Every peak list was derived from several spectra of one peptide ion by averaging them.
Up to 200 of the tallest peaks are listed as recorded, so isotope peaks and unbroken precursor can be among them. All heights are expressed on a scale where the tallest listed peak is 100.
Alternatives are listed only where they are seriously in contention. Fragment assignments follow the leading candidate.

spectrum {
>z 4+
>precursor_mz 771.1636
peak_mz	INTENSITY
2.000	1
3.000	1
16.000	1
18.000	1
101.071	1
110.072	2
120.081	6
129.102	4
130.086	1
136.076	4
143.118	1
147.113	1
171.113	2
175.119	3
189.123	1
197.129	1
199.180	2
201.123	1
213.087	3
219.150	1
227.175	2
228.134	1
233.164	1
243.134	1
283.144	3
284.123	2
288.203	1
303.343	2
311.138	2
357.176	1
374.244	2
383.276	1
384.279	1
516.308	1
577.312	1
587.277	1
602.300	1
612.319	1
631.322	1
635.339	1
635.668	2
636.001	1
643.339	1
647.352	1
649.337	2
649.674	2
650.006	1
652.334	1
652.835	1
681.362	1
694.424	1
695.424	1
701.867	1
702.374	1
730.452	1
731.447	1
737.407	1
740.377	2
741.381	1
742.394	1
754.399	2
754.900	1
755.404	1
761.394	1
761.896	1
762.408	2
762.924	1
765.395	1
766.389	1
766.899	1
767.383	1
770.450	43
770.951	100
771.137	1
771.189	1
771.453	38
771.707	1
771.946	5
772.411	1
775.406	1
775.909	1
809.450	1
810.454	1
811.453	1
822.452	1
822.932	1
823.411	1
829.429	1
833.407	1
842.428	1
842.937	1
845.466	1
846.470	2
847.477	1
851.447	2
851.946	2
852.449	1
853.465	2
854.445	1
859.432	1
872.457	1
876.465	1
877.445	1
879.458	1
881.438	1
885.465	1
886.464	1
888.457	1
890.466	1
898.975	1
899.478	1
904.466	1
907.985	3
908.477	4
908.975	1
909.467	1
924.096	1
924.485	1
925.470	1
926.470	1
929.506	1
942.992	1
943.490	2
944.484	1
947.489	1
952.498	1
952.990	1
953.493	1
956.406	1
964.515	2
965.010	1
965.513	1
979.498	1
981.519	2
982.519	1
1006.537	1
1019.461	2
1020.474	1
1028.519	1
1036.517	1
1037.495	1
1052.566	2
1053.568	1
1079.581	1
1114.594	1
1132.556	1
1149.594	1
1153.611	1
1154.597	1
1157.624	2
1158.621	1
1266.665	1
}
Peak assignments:
175.12	y1
612.32	y5
740.38	y6
853.47	y7
924.49	y8
981.52	y9
1052.57	y10
1153.61	y11
577.31	y11++
1266.67	y12
1154.60	y22++
904.47	y26+++
947.49	y27+++
908.48	b17++
1079.58	b21++
964.52	y9-NH3
872.46	b8-NH3
943.49	b9-NH3
1006.54	b19-H2O++
101.07	imm Q
110.07	imm H
120.08	imm F
741.38	y6 iso1
742.39	y6 iso2
908.98	b17++ iso1
909.47	b17++ iso2
944.48	b9-NH3 iso1
965.51	y9-NH3 iso1
982.52	y9 iso1
1053.57	y10 iso1
Shortlist: {"KLEF(+0.98)LAADALREGADTLITAGAIQSNHVR": "90%"}
Chemical formula: C134H221N39O44
Monoisotopic mass: 3080.6255 Da
Share of listed intensity explained: 12%
Source protein: D-cysteine desulfhydrase (dcyD, P76316)
Position in protein: 54-82
Organism: Escherichia coli

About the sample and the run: The sample analysed here came from Escherichia coli. Acquired with HCD fragmentation.